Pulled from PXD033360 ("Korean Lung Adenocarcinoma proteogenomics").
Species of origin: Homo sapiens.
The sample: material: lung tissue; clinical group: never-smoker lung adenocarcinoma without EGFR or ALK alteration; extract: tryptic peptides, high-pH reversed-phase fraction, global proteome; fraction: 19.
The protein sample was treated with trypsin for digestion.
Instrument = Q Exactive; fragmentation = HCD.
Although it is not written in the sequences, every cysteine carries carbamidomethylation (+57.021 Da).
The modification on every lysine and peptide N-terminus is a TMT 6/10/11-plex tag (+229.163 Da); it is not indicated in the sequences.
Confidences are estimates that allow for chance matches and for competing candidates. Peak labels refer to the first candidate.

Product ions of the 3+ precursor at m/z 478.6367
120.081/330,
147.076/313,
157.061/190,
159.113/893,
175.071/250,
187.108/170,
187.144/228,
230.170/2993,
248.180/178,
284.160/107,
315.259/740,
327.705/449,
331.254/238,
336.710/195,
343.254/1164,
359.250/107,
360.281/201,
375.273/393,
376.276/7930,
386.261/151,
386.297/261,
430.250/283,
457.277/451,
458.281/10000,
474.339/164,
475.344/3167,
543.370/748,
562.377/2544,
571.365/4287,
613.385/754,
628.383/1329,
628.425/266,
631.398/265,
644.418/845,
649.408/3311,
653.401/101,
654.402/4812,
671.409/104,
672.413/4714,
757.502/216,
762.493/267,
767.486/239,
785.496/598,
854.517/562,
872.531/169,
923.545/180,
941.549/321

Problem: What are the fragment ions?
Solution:
y1+ +K: 376.28
y2+ +V: 475.34
y3+ +S: 562.38
y4+ +S: 649.41
y5+ +L: 762.49
b1+ +I: 343.25
b2+ +D: 458.28
b3+ +I: 571.37
b4+ +T: 672.41
b5+ +L: 785.50
b6+ +S: 872.53
y1-NH3+: 359.25
y4-H2O+: 631.40
b4-H2O+: 654.40
b5-H2O+: 767.49
b6-H2O+: 854.52
b7-H2O+: 941.55
a1+: 315.26
a3+: 543.37
a4+: 644.42
a5+: 757.50
int(SS-CO): 147.08
int(SS-H2O): 157.06
int(SV-CO): 159.11
int(SS): 175.07
int(SV): 187.11
intact tag: 230.17

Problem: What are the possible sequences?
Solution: IDITLSSVK 0.99

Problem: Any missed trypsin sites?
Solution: Zero.

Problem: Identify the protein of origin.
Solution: Galectin-3-binding protein (LGALS3BP, Q08380), residues 217 to 225.

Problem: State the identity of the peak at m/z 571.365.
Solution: The ion b3+ accounts for m/z 571.365: the first 3 residues (IDI), charge 1+.

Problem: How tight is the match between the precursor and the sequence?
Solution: Theory gives m/z 478.6375; the error is then -1.7 ppm.